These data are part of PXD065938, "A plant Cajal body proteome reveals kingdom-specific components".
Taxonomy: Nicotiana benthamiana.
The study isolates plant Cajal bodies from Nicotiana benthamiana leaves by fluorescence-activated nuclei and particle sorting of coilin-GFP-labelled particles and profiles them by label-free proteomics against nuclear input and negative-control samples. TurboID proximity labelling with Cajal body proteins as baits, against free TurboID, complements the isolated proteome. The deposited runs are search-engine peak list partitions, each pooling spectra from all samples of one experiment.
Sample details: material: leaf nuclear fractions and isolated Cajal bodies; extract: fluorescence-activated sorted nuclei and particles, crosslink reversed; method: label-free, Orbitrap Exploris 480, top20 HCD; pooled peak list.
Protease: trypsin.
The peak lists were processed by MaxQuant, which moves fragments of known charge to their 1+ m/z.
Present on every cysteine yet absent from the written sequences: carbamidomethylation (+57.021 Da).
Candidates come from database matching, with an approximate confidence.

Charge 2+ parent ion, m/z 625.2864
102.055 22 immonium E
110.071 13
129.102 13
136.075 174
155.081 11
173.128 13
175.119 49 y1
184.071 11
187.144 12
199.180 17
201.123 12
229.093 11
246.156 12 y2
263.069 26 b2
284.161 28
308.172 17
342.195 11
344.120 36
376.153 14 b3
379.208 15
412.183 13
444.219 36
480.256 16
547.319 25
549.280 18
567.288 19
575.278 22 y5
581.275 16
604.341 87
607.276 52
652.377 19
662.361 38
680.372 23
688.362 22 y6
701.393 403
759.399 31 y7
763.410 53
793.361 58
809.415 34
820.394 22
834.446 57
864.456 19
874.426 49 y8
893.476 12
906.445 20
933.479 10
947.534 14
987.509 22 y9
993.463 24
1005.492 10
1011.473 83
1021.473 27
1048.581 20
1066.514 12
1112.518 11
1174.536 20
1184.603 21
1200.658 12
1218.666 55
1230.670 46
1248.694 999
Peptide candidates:
#1 M(+15.99)DLDALEAEAR (0.90)
Mods: oxidation on M1; Chemical formula: C50H84N14O21S; Precursor mass error: -5.9 ppm; Matched intensity: 9%; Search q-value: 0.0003; Precursor neutral mass: 1248.558 Da; Residues the ladder does not order: M1-D2, E7-E9